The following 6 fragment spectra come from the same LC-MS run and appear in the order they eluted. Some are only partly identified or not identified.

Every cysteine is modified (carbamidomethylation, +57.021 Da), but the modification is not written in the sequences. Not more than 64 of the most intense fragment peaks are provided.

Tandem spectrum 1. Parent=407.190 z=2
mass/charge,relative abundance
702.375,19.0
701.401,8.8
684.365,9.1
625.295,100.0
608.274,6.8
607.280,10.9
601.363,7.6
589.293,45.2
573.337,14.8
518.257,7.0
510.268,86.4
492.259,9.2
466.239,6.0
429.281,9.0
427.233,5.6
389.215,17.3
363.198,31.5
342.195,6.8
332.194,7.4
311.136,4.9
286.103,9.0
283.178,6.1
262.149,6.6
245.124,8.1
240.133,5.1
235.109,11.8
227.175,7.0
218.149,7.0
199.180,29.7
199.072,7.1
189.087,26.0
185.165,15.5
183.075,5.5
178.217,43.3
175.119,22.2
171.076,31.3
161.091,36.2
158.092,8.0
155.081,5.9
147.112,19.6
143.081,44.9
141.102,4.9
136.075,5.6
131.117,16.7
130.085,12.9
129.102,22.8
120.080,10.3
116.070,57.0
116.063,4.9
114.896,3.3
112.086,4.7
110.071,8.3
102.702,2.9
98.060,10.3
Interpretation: STDFTSR, very likely, 90%
Molecular formula: C33H52N10O14; Theoretical neutral mass: 812.3664 Da; Protein's organism: Homo sapiens; Neutral mass: 812.365 Da
Fragment ions:
- y5, 625.295
- y4, 510.268
- a2, 161.091
- y3, 363.198
- b2-H2O, 171.076
- b2, 189.087
- y1, 175.119
- y5-H2O, 607.280
- F immonium, 120.080
- y4-H2O, 492.259
- b3-H2O, 286.103
- y2-NH3, 245.124
- y1-NH3, 158.092
- y2, 262.149
- R-NH3 immonium, 112.086

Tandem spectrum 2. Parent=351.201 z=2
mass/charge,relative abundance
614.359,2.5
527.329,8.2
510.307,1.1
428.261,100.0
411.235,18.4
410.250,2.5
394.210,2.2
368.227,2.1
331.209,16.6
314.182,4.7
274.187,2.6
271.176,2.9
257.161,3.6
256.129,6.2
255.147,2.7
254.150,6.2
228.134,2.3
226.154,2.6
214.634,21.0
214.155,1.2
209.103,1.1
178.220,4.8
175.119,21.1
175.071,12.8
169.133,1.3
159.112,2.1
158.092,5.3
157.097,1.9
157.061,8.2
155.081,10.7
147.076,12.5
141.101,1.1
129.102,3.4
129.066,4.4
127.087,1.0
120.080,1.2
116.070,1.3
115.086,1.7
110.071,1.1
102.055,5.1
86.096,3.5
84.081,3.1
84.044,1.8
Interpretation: SSVPGVR, very likely, 95%
Molecular formula: C29H52N10O10; Theoretical neutral mass: 700.3868 Da; Protein's organism: Homo sapiens; Neutral mass: 700.387 Da
Fragment ions:
- y4, 428.261
- y1, 175.119
- y4²⁺, 214.634
- y4-NH3, 411.235
- y3, 331.209
- b2, 175.071
- a2, 147.076
- int(PG), 155.081
- b2-H2O, 157.061
- y5, 527.329
- b3-H2O, 256.129
- int(VPG), 254.150
- y1-NH3, 158.092
- y3-NH3, 314.182
- y2-NH3, 257.161
- int(GV-CO), 129.102
- y2, 274.187
- y6, 614.359
- y4-H2O, 410.250
- int(GV), 157.097
- y5-NH3, 510.307
- int(PG-CO), 127.087

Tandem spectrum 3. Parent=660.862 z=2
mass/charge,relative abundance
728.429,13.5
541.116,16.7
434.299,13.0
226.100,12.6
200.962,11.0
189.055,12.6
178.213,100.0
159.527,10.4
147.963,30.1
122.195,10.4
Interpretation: SSYIAASTAKPPK, toss-up, 60%
Neutral mass: 1319.709 Da
Fragment ions:
- y7, 728.429

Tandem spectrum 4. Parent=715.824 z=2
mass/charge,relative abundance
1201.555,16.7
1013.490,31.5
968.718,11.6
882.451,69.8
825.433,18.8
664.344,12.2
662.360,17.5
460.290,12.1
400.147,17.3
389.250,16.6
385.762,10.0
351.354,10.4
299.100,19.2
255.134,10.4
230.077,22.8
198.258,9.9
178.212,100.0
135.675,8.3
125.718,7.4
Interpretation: DNSTMGYMAAK(+114.04)K, very likely, 90%; alternatively DNSTMGYMAAKK(+114.04), long shot, 10%
Molecular formula: C58H95N17O21S2; Theoretical neutral mass: 1429.6330 Da; Protein's organism: Homo sapiens; Neutral mass: 1429.633 Da
Fragment ions for the leading candidate:
- y7, 882.451
- y8, 1013.490
- b2, 230.077
- b3-H2O, 299.100
- y6, 825.433
- y5, 662.360
- b4-H2O, 400.147
- y10, 1201.555
- y2, 389.250
- y3, 460.290

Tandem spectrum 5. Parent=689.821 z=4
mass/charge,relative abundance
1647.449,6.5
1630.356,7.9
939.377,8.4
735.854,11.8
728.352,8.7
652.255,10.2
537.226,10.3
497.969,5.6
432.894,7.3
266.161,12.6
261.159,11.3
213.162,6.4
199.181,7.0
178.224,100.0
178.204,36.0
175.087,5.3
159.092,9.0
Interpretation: HKPFVSHFM(+15.99)PVM(+15.99)FSLTWDMACR, toss-up, 60%
Neutral mass: 2755.255 Da
Fragment ions:
- b2, 266.161
- b12²⁺, 735.854
- y4, 537.226
- y5, 652.255
- W immonium, 159.092
- y7, 939.377

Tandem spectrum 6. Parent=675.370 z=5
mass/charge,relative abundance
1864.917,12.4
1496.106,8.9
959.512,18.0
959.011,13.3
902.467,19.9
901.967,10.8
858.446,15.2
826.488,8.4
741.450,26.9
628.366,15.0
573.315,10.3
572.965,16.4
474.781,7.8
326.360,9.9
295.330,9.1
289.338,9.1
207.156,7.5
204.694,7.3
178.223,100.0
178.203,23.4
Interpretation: KGELSIIPYEITLLSPCLHM(+15.99)LPHLHFGLK, toss-up, 60%
Neutral mass: 3371.814 Da
Fragment ions:
- b7, 741.450
- y15²⁺ M+1, 902.467
- y14²⁺, 858.446
- b6, 628.366
- y15²⁺, 901.967

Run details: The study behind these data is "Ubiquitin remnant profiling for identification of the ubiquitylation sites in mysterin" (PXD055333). The sample comes from Homo sapiens. The sample: strain: HEK293T; material: cells; genotype: mysterin RING finger and ATPase mutant (H4014N/K2426A/K2775A) overexpression; extract: K-ε-GG ubiquitin remnant peptide enrichment. The protein sample was treated with trypsin for digestion. The mass spectrometer used was Orbitrap Fusion Lumos, with HCD as the fragmentation method.